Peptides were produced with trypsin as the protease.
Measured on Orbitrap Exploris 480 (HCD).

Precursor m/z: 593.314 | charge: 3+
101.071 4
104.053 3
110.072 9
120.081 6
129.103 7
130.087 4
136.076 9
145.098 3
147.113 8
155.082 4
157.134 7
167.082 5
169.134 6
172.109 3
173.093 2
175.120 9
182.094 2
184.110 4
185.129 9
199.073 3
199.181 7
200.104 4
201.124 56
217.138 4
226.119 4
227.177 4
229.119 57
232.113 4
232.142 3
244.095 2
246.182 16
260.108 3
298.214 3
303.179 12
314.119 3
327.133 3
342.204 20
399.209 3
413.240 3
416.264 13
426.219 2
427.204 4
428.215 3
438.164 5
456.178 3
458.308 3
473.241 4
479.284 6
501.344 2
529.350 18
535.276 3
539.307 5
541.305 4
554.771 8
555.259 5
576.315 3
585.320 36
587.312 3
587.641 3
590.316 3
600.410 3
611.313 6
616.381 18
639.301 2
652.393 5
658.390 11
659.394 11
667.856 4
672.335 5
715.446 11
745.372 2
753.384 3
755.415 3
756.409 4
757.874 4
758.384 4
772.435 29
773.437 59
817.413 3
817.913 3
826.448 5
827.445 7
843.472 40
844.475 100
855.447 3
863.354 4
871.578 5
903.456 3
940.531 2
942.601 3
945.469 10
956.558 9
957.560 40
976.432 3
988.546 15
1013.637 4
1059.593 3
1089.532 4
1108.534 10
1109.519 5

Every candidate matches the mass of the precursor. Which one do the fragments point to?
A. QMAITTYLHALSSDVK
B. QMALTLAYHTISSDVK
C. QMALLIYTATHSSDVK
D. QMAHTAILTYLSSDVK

Candidate C, QMALLIYTATHSSDVK. The matched b and y ions number 5 for A, 5 for B, 11 for C and 5 for D.

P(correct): 99%
What each peak is: {"y2": 246.182, "y10": 1108.534, "y9": 945.469, "imm(H)": 110.072, "imm(Y)": 136.076, "y1": 147.113, "y10^2": 554.771, "y1-18": 129.103, "y11^2": 611.313, "y6": 672.335, "b5-18": 539.307, "b6-18": 652.393, "y9^2": 473.241, "a1": 101.071, "b4-17": 427.204, "a2": 232.113, "b14-18^2": 757.874, "y12^2": 667.856, "y1-17": 130.087, "p-17^3": 587.641, "y5": 535.276, "b3-17": 314.119, "b2": 260.108, "p-18^3": 587.312, "imm(M)": 104.053, "b4-18": 426.219}
Probable co-eluting peptide: DLLANELIQR [z=2] - y1 175.120, b2 229.119, y2 303.179, b3 342.204, b4 413.240, y3 416.264, y4 529.350, y5 658.390, y6 772.435, y7 843.472, y8 956.558